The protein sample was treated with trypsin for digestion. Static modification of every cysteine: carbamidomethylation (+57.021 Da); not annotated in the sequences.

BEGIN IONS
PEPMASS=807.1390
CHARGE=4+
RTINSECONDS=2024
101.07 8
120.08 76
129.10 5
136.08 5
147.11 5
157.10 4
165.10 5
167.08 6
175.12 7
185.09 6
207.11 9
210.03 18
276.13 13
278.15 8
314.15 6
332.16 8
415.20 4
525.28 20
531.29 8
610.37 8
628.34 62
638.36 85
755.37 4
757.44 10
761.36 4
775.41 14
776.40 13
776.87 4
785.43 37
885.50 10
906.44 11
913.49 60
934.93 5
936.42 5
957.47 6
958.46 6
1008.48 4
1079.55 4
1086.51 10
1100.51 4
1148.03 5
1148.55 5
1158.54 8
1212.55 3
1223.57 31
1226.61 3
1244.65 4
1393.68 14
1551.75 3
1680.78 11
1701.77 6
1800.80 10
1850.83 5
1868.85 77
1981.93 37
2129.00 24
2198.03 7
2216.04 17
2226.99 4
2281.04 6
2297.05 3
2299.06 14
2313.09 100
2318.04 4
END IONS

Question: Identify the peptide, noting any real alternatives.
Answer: RAPEALFQPSFLGMESAGIHETTYNSIMK - 90%

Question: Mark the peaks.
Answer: 2313.09 y21, 638.36 b6, 1868.85 y17, 120.08 immonium F, 913.49 b8, 785.43 b7, 1981.93 y18, 1223.57 y10, 2129.00 y19, 525.28 b5, 2216.04 y20, 1393.68 y12, 276.13 int. FQ, 1680.78 y15, 1086.51 y9, 885.50 a8, 610.37 a6, 101.07 immonium Q, 278.15 y2, 332.16 int. PSF, 2198.03 y20-H2O, 167.08 int. PS-H2O, 185.09 int. PS, 314.15 int. PSF-H2O, 957.47 y8, 934.93 y17^2, 147.11 y1, 1850.83 y17-H2O, 136.08 immonium Y, 129.10 y1-H2O, 1244.65 b11, 755.37 y6, 157.10 int. PS-CO, 1551.75 y14

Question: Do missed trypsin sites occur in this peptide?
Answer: 1 found, after R1.

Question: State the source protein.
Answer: Actin1 (ACA1_284850, L8H9T7), residues 450 to 478; it is shared, with other genes numbering 2.